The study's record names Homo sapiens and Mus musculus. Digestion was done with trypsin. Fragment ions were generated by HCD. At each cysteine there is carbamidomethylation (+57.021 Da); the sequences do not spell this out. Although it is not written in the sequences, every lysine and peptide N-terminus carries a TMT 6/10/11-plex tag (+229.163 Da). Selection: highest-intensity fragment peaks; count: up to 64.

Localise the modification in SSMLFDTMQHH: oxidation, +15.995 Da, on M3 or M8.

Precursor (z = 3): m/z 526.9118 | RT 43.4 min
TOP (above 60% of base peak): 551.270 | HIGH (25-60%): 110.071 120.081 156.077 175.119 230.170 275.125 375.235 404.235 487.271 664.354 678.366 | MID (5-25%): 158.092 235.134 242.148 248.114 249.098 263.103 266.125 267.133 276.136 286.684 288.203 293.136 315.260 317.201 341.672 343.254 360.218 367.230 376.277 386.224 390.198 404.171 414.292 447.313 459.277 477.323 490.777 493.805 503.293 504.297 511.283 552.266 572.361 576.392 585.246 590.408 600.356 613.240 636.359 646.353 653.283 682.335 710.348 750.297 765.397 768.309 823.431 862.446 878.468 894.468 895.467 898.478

On the basis of b3 at 551.270, b4 at 664.354 and y6 at 768.309, the site that fits is M3, not M8. The site of modification is M3; the peptide is SSM[Oxidation]LFDTMQHH.

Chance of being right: 99%
Annotated peaks: 110.07 [immonium H], 120.08 [immonium F], 156.08 [y1], 230.17 [tag ion], 275.13 [y2-H2O], 293.14 [y2], 317.20 [b1], 386.22 [b2-H2O], 404.17 [y3-NH3], 404.24 [b2], 487.27 [b3-CH4SO], 551.27 [b3], 600.36 [b4-CH4SO], 636.36 [a4], 653.28 [y5], 664.35 [b4], 750.30 [y6-H2O], 768.31 [y6], 862.45 [b6-CH4SO]